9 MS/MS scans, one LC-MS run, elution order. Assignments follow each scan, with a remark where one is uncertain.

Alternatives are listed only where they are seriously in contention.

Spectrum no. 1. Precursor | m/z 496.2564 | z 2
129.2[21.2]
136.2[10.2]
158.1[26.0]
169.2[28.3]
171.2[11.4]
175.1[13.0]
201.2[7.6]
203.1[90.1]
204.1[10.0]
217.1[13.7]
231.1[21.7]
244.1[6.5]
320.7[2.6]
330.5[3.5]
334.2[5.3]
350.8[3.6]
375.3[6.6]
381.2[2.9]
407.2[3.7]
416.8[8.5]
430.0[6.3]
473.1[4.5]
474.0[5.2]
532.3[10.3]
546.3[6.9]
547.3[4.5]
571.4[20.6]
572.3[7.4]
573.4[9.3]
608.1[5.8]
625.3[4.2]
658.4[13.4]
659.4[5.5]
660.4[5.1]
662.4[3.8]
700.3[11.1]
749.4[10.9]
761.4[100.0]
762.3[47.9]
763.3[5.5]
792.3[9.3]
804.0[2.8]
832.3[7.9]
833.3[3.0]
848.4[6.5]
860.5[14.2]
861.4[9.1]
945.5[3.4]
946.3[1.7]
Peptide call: MVCSPVTVR
Certainty: 0.90
Assignments: 158.1 y1-17 | 175.1 y1 | 203.1 a2 | 231.1 b2 | 320.7 y6-18(2+) | 334.2 b3 | 375.3 y3 | 381.2 y7(2+) | 571.4 y5 | 572.3 y5 13C | 658.4 y6 | 659.4 y6 13C | 700.3 b7-18 | 761.4 y7 | 762.3 y7 13C | 860.5 y8 | 861.4 y8 13C

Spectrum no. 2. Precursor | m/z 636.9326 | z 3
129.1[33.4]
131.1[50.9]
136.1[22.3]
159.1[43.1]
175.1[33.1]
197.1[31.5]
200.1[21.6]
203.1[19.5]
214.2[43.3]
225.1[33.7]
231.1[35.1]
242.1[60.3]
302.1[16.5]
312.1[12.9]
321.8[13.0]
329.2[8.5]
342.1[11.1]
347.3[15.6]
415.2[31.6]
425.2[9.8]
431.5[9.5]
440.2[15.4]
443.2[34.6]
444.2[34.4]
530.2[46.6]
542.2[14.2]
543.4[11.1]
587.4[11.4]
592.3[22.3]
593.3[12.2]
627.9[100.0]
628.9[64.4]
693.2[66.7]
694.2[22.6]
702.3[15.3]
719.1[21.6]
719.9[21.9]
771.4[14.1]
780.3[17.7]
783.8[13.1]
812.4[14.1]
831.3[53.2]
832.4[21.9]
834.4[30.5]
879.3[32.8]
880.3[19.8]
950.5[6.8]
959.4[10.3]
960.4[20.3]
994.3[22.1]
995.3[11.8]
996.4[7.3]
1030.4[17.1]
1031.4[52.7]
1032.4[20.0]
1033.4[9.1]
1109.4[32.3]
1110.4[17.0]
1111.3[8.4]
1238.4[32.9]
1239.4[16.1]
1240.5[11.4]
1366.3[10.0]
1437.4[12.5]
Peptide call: LQTEAQEDDWYDCHR
Certainty: 0.90
Assignments: 136.1 imm(Y) | 159.1 imm(W) | 175.1 y1 | 214.2 a2 | 225.1 b2-17 | 242.1 b2 | 312.1 y2 | 347.3 y5(2+) | 415.2 y3 | 440.2 y6(2+) | 530.2 y4 | 693.2 y5 | 694.2 y5 13C | 719.1 y11(2+) | 783.8 y12(2+) | 834.4 y13(2+) | 879.3 y6 | 880.3 y6 13C | 994.3 y7 | 995.3 y7 13C | 1030.4 b9 | 1109.4 y8 | 1110.4 y8 13C | 1238.4 y9 | 1239.4 y9 13C | 1437.4 y11

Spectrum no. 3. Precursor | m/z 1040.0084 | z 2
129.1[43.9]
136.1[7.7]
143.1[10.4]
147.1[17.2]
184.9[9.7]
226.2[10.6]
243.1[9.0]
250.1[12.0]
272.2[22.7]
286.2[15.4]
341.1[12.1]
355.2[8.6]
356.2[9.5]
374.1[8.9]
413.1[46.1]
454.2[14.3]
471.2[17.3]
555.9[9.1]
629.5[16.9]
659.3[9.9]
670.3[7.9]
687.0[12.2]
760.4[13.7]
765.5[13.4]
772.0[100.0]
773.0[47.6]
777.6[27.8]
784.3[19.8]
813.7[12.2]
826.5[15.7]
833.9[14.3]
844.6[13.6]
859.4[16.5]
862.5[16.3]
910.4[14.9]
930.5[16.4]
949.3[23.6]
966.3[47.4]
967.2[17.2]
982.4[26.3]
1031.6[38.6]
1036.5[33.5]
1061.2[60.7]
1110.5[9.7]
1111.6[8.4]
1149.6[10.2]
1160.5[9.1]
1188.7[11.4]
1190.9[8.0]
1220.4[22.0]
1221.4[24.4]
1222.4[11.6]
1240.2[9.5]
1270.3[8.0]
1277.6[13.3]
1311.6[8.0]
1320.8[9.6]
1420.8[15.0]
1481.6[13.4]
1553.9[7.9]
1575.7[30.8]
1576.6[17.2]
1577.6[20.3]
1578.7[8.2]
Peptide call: KNLDSTTVAIHDEEIYCK
Certainty: 0.90
Assignments: 129.1 y1-18 | 136.1 imm(Y) | 147.1 y1 | 226.2 b2-17 | 243.1 b2 | 250.1 y2 | 356.2 b3 | 413.1 y3 | 454.2 b4-17 | 471.2 b4 | 659.3 b6 | 760.4 b7 | 784.3 y6 | 833.9 b15(2+) | 859.4 b8 | 862.5 y15(2+) | 930.5 b9 | 1036.5 y8 | 1149.6 y9 | 1220.4 y10 | 1277.6 b12-18 | 1420.8 y12 | 1553.9 b14

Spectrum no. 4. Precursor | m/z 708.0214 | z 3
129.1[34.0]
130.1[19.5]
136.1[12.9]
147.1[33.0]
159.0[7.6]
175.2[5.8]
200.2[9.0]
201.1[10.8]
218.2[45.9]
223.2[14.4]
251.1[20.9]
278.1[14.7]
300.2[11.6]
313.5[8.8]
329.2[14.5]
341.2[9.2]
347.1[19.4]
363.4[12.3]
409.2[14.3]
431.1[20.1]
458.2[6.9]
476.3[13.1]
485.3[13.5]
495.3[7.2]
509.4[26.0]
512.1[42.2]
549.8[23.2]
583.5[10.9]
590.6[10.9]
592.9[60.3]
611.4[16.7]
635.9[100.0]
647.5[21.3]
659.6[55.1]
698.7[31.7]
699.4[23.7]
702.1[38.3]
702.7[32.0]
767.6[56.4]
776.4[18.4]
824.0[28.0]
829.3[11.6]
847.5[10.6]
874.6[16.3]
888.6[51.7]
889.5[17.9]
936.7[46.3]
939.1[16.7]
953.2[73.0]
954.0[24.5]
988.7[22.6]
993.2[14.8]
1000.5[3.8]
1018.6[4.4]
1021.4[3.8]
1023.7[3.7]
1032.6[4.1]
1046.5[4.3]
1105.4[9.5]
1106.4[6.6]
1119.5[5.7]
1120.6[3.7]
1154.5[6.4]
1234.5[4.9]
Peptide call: RRQNVAYEYLCHLEEAK
Certainty: 0.90
Assignments: 129.1 a1 or y1-18 | 136.1 imm(Y) | 147.1 y1 | 200.2 y2-18 | 201.1 y2-17 | 218.2 y2 | 278.1 b4(2+) | 329.2 y3-18 | 347.1 y3 | 363.4 b6(2+) or y9-18(3+) | 458.2 y4-18 | 476.3 y4 | 509.4 b8(2+) | 512.1 b12(3+) | 549.8 b13(3+) | 592.9 b14(3+) | 635.9 b15(3+) | 647.5 b10(2+) | 659.6 b16(3+) | 698.7 b11(2+) | 702.1 prec-18(3+) | 767.6 b12(2+) | 824.0 b13(2+) | 829.3 y7 | 888.6 b14(2+) or b7 | 953.2 b15(2+) | 988.7 b16(2+) | 1000.5 b8-17 | 1105.4 y9 | 1106.4 y9 13C | 1234.5 y10

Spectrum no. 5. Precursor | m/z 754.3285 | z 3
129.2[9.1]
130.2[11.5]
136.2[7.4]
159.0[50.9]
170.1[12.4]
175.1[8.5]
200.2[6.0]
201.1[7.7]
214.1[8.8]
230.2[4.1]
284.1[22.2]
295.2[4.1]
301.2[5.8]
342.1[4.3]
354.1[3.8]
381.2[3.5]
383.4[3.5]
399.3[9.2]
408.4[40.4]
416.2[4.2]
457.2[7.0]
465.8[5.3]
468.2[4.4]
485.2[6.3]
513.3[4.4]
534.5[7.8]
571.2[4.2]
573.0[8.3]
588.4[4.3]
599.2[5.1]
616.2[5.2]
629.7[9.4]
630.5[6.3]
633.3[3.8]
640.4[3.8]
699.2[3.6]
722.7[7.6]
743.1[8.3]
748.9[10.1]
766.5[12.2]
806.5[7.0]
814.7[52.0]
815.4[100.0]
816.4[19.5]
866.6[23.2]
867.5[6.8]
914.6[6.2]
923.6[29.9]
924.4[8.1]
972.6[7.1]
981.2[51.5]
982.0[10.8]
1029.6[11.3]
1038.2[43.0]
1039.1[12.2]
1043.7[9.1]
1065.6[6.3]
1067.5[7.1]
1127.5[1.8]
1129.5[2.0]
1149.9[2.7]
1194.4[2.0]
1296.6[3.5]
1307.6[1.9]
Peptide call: WNDNCPSWNTIDPEERER
Certainty: 0.90
Assignments: 159.0 imm(W) | 175.1 y1 | 284.1 b2-17 | 295.2 y4(2+) | 301.2 b2 | 399.3 b3-17 or y6-18(2+) | 408.4 y6(2+) | 416.2 b3 | 465.8 y7(2+) | 573.0 y9(2+) | 629.7 y10(2+) | 633.3 b5 | 722.7 y11(2+) | 766.5 y12(2+) | 814.7 y13(2+) | 815.4 y6 | 816.4 y6 13C | 866.6 y14(2+) | 914.6 y15-18(2+) | 923.6 y15(2+) | 981.2 y16(2+) | 1038.2 y17(2+) | 1043.7 y8

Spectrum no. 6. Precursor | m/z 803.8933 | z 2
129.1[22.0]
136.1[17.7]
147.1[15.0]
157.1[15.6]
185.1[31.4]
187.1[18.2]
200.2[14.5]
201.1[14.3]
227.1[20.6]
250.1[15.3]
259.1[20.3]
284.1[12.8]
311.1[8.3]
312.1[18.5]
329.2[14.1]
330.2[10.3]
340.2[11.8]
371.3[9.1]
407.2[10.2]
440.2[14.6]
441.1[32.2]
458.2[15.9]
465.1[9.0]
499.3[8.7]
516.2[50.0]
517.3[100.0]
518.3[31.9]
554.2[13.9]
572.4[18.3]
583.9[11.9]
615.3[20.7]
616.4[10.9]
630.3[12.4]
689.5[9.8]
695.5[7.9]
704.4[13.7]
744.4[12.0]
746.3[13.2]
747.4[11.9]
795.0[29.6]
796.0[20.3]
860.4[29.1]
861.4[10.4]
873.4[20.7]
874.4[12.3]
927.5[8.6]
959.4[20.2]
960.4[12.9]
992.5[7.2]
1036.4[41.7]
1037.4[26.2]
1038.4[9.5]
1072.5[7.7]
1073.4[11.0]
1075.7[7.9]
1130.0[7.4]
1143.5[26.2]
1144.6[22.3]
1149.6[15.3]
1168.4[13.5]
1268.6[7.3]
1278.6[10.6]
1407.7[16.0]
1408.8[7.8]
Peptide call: QAEEIYENIPGLCK
Certainty: 0.90
Assignments: 129.1 y1-18 | 136.1 imm(Y) | 147.1 y1 | 200.2 b2 | 250.1 y2 | 311.1 b3-18 | 312.1 b3-17 | 329.2 b3 | 440.2 b4-18 | 441.1 b4-17 | 458.2 b4 | 499.3 y5-18 | 517.3 y5 | 518.3 y5 13C | 554.2 b5-17 | 630.3 y6 | 695.5 y12-18(2+) | 704.4 y12(2+) | 744.4 y7 | 795.0 prec-18(2+) | 873.4 y8 | 874.4 y8 13C | 959.4 b8-18 | 1036.4 y9 | 1037.4 y9 13C | 1072.5 b9-18 | 1073.4 b9-17 | 1149.6 y10 | 1278.6 y11 | 1407.7 y12 | 1408.8 y12 13C

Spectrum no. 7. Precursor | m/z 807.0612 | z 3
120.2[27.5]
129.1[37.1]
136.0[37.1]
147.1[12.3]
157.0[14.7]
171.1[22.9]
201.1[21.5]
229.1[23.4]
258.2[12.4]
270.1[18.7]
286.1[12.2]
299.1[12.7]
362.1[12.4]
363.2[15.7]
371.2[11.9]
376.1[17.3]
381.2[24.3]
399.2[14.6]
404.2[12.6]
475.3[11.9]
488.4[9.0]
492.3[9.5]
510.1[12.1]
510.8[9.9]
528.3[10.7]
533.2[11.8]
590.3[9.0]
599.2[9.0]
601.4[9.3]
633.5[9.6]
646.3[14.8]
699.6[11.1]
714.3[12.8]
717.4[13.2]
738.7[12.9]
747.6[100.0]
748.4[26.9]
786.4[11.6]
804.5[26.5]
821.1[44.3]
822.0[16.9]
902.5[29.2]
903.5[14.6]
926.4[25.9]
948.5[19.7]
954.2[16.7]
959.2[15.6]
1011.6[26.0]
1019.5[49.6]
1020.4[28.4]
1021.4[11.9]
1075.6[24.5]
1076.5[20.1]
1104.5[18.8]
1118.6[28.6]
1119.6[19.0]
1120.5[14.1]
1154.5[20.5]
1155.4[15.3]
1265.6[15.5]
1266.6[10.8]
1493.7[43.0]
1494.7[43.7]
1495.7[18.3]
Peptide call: LGVENCYFPMFVSQSALEKEK
Certainty: 0.90
Assignments: 120.2 imm(F) | 129.1 y1-18 | 136.0 imm(Y) | 147.1 y1 | 171.1 b2 | 270.1 b3 | 371.2 a4 | 381.2 b4-18 | 399.2 b4 | 404.2 y3 | 533.2 y4 | 599.2 b6-17 | 633.5 y11(2+) | 646.3 y5 | 717.4 y6 | 747.6 y13(2+) | 786.4 y7-18 | 804.5 y7 | 821.1 y14(2+) | 902.5 y15(2+) | 926.4 b8 | 954.2 y16(2+) | 1019.5 y9 | 1020.4 y9 13C | 1075.6 y18(2+) | 1118.6 y10 | 1119.6 y10 13C | 1154.5 b10 | 1155.4 b10 13C | 1265.6 y11 | 1266.6 y11 13C | 1493.7 y13 | 1494.7 y13 13C

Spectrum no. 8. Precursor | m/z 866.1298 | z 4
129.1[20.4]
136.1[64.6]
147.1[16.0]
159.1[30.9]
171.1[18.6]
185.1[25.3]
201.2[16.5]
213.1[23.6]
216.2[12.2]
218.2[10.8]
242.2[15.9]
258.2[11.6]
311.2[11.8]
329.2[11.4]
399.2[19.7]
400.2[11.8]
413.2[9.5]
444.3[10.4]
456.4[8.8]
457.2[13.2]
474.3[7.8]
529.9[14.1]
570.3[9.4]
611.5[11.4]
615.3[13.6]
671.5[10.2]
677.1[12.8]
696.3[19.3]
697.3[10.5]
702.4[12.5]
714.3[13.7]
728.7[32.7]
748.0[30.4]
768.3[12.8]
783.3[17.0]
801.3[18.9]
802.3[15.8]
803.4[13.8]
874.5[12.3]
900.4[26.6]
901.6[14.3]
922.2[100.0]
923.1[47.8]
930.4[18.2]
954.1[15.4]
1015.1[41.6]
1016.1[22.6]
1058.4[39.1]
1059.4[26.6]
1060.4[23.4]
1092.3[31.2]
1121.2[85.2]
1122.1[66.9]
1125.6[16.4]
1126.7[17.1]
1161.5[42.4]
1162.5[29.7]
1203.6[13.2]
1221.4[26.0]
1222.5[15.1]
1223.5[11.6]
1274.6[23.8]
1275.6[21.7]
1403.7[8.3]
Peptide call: DSHSSSLSEQYPDWPAEDMFDHPTPCELIK
Certainty: 0.90
Assignments: 129.1 y1-18 | 136.1 imm(Y) | 147.1 y1 | 159.1 imm(W) | 242.2 y2-18 | 529.9 b10(2+) | 611.5 b11(2+) | 677.1 y17(3+) | 696.3 b7-18 | 697.3 b7-18 13C | 702.4 y6 | 714.3 b7 | 748.0 y19(3+) | 783.3 b8-18 | 801.3 b8 | 900.4 y8 | 901.6 y8 13C | 922.2 y16(2+) | 930.4 b9 | 1015.1 y17(2+) | 1058.4 b10 | 1059.4 b10 13C | 1121.2 y19(2+) | 1221.4 b11 | 1222.5 b11 13C

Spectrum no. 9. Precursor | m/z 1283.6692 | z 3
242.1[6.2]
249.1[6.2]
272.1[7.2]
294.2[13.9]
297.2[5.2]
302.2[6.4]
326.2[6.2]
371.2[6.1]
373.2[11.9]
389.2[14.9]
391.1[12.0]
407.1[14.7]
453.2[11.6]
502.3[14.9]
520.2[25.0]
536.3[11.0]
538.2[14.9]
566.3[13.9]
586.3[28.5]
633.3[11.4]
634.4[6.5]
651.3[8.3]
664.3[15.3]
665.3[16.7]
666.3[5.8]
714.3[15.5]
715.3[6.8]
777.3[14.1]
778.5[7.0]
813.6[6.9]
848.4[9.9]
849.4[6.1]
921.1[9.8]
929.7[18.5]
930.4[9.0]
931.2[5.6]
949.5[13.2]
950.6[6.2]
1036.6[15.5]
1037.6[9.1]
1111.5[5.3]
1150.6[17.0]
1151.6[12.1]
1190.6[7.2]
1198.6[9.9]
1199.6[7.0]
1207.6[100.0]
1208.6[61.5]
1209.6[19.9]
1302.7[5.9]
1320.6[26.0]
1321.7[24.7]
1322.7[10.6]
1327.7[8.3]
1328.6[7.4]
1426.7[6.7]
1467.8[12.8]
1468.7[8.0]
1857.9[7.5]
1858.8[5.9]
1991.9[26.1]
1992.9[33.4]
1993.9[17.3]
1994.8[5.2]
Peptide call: MTSSKIEM(+15.99)PGEVKADPAALM(+15.99)ASLHLLPSPTPNLEIK
Certainty: 0.55
Also possible: M(+15.99)TSSKIEM(+15.99)PGEVKADPAALMASLHLLPSPTPNLEIK (0.15); M(+15.99)TSSKIEMPGEVKADPAALM(+15.99)ASLHLLPSPTPNLEIK (0.10)
The doubt is over which residue is modified.
Assignments, taking the likeliest candidate: 242.1 y2-18 | 302.2 b3-18 | 371.2 y3-18 | 389.2 y3 | 407.1 b4 | 502.3 y4 | 664.3 y18(3+) | 777.3 b7 | 778.5 b7 13C | 848.4 y24(3+) | 930.4 b18(2+) | 1190.6 y11-18 | 1207.6 b11 | 1426.7 b27(2+)

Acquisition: Organism of origin: Homo sapiens. Experimental condition: strain: HEK; material: cell lysate; extract: GFP-Trap immunoprecipitation, on-bead trypsin/LysC digest; time: 2 days after transfection. Digest: trypsin. Spectra from Orbitrap Fusion, fragmentation method HCD. MS2 resolution: low (0.5 m/z tolerance).